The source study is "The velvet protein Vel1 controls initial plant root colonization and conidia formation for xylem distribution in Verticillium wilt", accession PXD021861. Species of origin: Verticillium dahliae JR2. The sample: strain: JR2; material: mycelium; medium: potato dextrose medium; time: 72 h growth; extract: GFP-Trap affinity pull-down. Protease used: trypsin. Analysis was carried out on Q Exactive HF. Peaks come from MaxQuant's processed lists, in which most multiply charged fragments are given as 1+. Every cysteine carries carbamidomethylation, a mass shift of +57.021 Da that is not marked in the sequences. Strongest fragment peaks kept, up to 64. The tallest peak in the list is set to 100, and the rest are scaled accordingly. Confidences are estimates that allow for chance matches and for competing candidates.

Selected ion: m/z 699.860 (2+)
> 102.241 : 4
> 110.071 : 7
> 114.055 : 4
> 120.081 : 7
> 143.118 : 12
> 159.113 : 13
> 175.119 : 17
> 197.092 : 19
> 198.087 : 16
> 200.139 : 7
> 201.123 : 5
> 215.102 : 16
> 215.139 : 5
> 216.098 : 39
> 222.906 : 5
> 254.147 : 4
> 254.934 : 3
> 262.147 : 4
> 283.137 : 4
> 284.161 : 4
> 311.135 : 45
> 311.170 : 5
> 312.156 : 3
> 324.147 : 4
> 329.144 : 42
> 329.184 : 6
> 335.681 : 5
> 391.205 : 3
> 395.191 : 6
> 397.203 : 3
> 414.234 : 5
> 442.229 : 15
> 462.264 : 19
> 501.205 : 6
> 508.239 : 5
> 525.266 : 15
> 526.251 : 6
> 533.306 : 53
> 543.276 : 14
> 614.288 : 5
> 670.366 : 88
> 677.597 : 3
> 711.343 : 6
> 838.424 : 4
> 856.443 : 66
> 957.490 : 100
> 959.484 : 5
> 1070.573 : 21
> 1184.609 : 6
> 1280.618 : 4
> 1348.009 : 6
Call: [+42.0106]-ATNITWHASLSR
Probability: 99%
Close rivals: none close
Mods: acetylation on the N-terminus | Backbone bonds with an ion: 10 of 11 | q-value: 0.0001 | From protein: Adenylyl-sulfate kinase (BJF96_g7564, A0A2J8BWN4) | Species: Verticillium dahliae
Peak labels: y8 957.490, y6 670.366, y7 856.443, y5 533.306, b3-18 311.135, b3 329.144, internal TN 216.098, y9 1070.573, b2-18 197.092, y4 462.264, y1 175.119, b2 215.102, internal TN-18 198.087, b5-18 525.266, b4 442.229, b5 543.276, immonium H 110.071, internal TNI 329.184, y10 1184.609, b6-18 711.343, b5-17 526.251, a4 414.234, internal SL 201.123, y6^2+ 335.681, internal IT 215.139, internal TNI-18 311.170, b1 114.055, internal WH 324.147, y7-18 838.424, y2 262.147